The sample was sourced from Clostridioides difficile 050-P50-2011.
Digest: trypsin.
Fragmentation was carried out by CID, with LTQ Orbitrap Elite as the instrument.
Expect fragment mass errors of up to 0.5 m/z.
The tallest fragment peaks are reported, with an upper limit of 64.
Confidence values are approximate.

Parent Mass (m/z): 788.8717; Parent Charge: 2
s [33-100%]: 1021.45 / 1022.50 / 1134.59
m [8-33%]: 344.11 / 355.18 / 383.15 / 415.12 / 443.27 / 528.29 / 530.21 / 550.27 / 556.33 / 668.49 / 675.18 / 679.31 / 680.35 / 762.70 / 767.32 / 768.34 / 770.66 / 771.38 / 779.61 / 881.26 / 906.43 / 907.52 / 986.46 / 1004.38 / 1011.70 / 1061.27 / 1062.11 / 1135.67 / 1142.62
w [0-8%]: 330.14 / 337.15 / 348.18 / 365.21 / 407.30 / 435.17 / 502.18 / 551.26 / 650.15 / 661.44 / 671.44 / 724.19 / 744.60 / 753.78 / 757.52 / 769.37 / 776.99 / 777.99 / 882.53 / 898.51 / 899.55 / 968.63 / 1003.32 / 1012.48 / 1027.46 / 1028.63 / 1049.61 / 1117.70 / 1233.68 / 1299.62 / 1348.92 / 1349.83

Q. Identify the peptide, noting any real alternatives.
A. LDDVIDNLEDSSNK (prob. 0.99)

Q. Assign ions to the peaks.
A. {"y9": 1021.45, "y10": 1134.59, "y9 M+1": 1022.50, "y6": 679.31, "y8": 906.43, "y5": 550.27, "b4": 443.27, "b7-NH3": 768.34, "y10 M+1": 1135.67, "b5": 556.33, "b3": 344.11, "y8 M+1": 907.52, "a5": 528.29, "b7-H2O": 767.32, "b10": 1142.62, "y12++": 675.18, "y6 M+1": 680.35, "y9-NH3": 1004.38, "b6": 671.44, "y11": 1233.68, "y4": 435.17, "b8": 898.51, "y3": 348.18, "b7-NH3 M+1": 769.37, "b12-NH3": 1299.62, "y3-H2O": 330.14, "y5 M+1": 551.26, "b9": 1027.46}

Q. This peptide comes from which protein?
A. YhgE/Pip domain-containing protein (KRQ00_002799, A0A9P3YSC2), residues 363 to 376 (shared; other genes: 3).

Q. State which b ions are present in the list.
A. b3, b4, b5, b6, b8, b9 and b10.